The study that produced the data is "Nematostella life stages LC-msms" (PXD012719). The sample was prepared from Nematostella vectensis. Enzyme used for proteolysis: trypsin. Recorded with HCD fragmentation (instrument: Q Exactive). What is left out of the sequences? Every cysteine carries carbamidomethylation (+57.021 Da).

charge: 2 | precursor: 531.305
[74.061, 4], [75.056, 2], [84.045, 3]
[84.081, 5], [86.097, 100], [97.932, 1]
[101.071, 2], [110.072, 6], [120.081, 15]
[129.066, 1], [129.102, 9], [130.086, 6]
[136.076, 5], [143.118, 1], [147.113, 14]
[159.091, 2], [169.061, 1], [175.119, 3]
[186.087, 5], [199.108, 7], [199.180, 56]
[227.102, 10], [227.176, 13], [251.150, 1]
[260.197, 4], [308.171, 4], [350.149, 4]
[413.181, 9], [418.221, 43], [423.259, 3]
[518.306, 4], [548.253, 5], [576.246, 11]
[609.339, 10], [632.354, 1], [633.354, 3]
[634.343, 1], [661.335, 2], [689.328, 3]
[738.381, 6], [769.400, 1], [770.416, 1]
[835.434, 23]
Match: LLPEWYIK, probability 0.99
Formula: C54H80N10O12
Calculated monoisotopic mass: 1060.5957 Da
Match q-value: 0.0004
Protein match: Decapping nuclease (NEMVEDRAFT_v1g221590, A7T2Z5)
Protein's organism: Nematostella vectensis
Peak identities:
Imm-E-18 84.045
Imm-K-17 84.081
Imm-L/I 86.097
y1-18 129.102
y1-17 130.086
Imm-Y 136.076
y1 147.113
Imm-W 159.091
internal-PE-28 199.108
a2 199.180
internal-PE 227.102
b2 227.176
y2 260.197
internal-WY 350.149
internal-PEW 413.181
y6^2+ 418.221
y3 423.259
internal-PEWY 576.246
y4 609.339
internal-PEWYI 689.328
y5 738.381
y6 835.434